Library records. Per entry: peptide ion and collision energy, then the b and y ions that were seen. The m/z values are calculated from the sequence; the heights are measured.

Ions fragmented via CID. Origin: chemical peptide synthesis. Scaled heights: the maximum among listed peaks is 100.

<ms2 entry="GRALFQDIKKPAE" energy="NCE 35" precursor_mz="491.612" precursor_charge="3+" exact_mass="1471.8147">
<mz_values>148.06 199.63 214.13 219.10 273.16 285.17 286.67 316.15 337.19 343.22 394.71 398.25 400.73 444.25 451.25 464.76 515.30 538.29 545.32 572.34 579.34 594.83 627.87 630.35 663.39 673.38 685.42 708.40 788.40 800.45 901.49 1029.58</mz_values>
<intensity_values>8 2 22 4 9 4 4 20 6 100 8 30 9 39 5 13 2 12 39 65 12 7 9 16 82 18 12 2 94 18 9 4</intensity_values>
<ann>"y1" "b4^2" "b2" "y2" "b5^2" "b3" "y5^2" "y3" "b6^2" "y6^2" "b7^2" "b4" "y7^2" "y4" "b8^2" "y8^2" "b9^2" "y9^2" "b5" "y5" "b10^2" "y10^2" "b11^2" "y11^2" "b12^2" "b6" "y6" "y12^2" "b7" "y7" "b8" "b9"</ann>
</ms2>

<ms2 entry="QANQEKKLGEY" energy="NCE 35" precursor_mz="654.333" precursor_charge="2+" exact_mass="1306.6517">
<mz_values>554.79 563.80 609.32 737.42</mz_values>
<intensity_values>100 33 33 50</intensity_values>
<ann>"y9^2" "b10^2" "y5" "y6"</ann>
</ms2>

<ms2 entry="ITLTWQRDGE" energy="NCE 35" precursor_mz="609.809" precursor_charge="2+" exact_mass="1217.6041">
<mz_values>205.08 215.14 320.11 328.22 395.68 429.27 446.20 450.26 476.21 502.74 507.77 536.28 553.27 604.27 615.35 743.41 790.35 891.40 899.51 1004.48 1014.54 1071.56 1105.53</mz_values>
<intensity_values>5 19 5 4 7 20 4 3 52 49 9 39 23 12 2 16 100 85 20 60 16 32 10</intensity_values>
<ann>"y2" "b2" "y3" "b3" "y6^2" "b4" "y7^2" "b7^2" "y4" "y8^2" "b8^2" "b9^2" "y9^2" "y5" "b5" "b6" "y6" "y7" "b7" "y8" "b8" "b9" "y9"</ann>
</ms2>

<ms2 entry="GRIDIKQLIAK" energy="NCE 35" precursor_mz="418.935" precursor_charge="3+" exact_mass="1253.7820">
<mz_values>218.15 278.17 350.74 406.24 407.28 442.24 444.32 555.32 572.38 683.42 700.47</mz_values>
<intensity_values>1 1 3 1 100 55 3 8 9 2 1</intensity_values>
<ann>"y2" "b5^2" "y6^2" "b7^2" "y7^2" "b4" "y4" "b5" "y5" "b6" "y6"</ann>
</ms2>

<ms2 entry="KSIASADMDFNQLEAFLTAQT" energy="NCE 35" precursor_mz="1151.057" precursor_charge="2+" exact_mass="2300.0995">
<mz_values>400.26 420.21 487.29 533.29 558.32 654.80 673.35 680.36 711.34 751.40 775.86 804.39 811.38 880.44 884.91 919.42 941.46 991.98 993.53 1027.50 1066.49 1091.53 1121.58 1180.53 1235.63 1308.59 1382.70 1421.67 1497.72 1550.72 1621.75 1628.76 1743.79 1768.82 1881.91 1901.86 1972.90 1982.95</mz_values>
<intensity_values>6 8 5 16 10 1 19 15 2 13 3 24 11 10 12 42 29 53 22 43 34 100 10 20 7 28 8 46 5 52 45 5 2 47 44 3 4 14</intensity_values>
<ann>"b4" "y4" "b5" "y5" "b6" "b12^2" "b7" "y6" "b13^2" "y7" "b14^2" "b8" "b15^2" "y8" "b16^2" "b9" "b17^2" "b18^2" "y9" "b19^2" "b10" "b20^2" "y10" "b11" "y11" "b12" "y12" "b13" "y13" "b14" "b15" "y14" "y15" "b16" "b17" "y17" "y18" "b18"</ann>
</ms2>

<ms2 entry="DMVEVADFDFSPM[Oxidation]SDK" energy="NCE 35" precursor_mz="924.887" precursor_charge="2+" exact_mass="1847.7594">
<mz_values>346.14 349.17 475.19 496.21 574.25 593.26 645.29 680.29 687.80 752.32 760.32 801.85 827.36 867.37 907.39 942.39 1022.41 1089.46 1169.48 1204.48 1256.51 1275.52 1374.59 1500.60 1503.63 1587.63 1702.66</mz_values>
<intensity_values>8 7 10 6 24 74 26 100 3 10 18 14 33 5 67 59 20 35 69 59 60 66 16 7 7 2 5</intensity_values>
<ann>"b3" "y3" "b4" "y4" "b5" "y5" "b6" "y6" "y12^2" "y13^2" "b7" "y14^2" "y7" "y15^2" "b8" "y8" "b9" "y9" "b10" "y10" "b11" "y11" "y12" "b13" "y13" "b14" "b15"</ann>
</ms2>

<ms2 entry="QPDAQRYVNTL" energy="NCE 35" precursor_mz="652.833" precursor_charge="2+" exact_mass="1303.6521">
<mz_values>226.12 233.15 347.19 348.67 383.22 412.18 446.26 479.74 536.76 540.24 587.29 588.80 609.32 765.43 859.41 893.48 958.47 964.52</mz_values>
<intensity_values>12 23 38 8 8 8 12 4 15 15 100 15 23 35 23 15 19 8</intensity_values>
<ann>"b2" "y2" "y3" "b6^2" "y6^2" "b4" "y4" "b8^2" "b9^2" "b5" "b10^2" "y10^2" "y5" "y6" "b7" "y7" "b8" "y8"</ann>
</ms2>

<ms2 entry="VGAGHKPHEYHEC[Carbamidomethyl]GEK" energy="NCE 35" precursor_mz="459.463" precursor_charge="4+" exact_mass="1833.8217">
<mz_values>157.10 405.20 429.18 448.21 493.21 517.57 536.57 560.25 563.58 579.26 607.30 622.25 643.27 707.31</mz_values>
<intensity_values>1 2 3 1 1 3 13 33 8 100 3 2 4 1</intensity_values>
<ann>"b2" "b11^3" "y10^3" "b12^3" "y4" "y12^3" "y13^3" "y14^3" "b15^3" "y15^3" "b11^2" "y5" "y10^2" "y11^2"</ann>
</ms2>

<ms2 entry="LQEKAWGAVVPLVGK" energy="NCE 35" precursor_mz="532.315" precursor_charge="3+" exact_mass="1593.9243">
<mz_values>204.13 242.15 257.17 285.67 303.20 306.71 356.24 371.19 378.71 391.76 407.22 416.29 420.27 442.73 492.27 499.29 513.34 541.80 570.32 612.41 677.40 696.41 711.48 724.92 741.43 756.40 782.51 813.43 839.53 884.46 983.53 1082.60</mz_values>
<intensity_values>2 14 9 3 2 7 6 3 6 3 8 2 3 29 36 3 100 10 4 58 65 3 28 1 16 8 4 6 7 18 15 3</intensity_values>
<ann>"y2" "b2" "y5^2" "b5^2" "y3" "y6^2" "y7^2" "b3" "b6^2" "y8^2" "b7^2" "y4" "y9^2" "b8^2" "b9^2" "b4" "y5" "b10^2" "b5" "y6" "y13^2" "b13^2" "y7" "b14^2" "y14^2" "b6" "y8" "b7" "y9" "b8" "b9" "b10"</ann>
</ms2>

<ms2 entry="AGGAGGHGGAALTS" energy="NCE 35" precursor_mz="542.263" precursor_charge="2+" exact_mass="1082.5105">
<mz_values>207.10 257.12 320.18 439.22 478.23 489.74 506.74 508.23 519.28 693.31 764.34 827.40 877.43</mz_values>
<intensity_values>15 1 3 16 3 100 1 1 2 5 12 4 51</intensity_values>
<ann>"y2" "b4" "y3" "b12^2" "y12^2" "b13^2" "y13^2" "b7" "y6" "b10" "b11" "y10" "b12"</ann>
</ms2>

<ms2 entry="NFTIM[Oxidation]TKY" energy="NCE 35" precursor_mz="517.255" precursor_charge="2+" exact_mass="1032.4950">
<mz_values>182.08 262.12 279.63 310.18 336.18 363.17 386.70 411.22 426.72 460.23 476.25 558.26 623.29 671.34 724.33 772.39 852.43</mz_values>
<intensity_values>37 37 3 6 9 9 3 7 49 15 6 13 7 24 10 100 62</intensity_values>
<ann>"y1" "b2" "y4^2" "y2" "y5^2" "b3" "y6^2" "y3" "b7^2" "y7^2" "b4" "y4" "b5" "y5" "b6" "y6" "b7"</ann>
</ms2>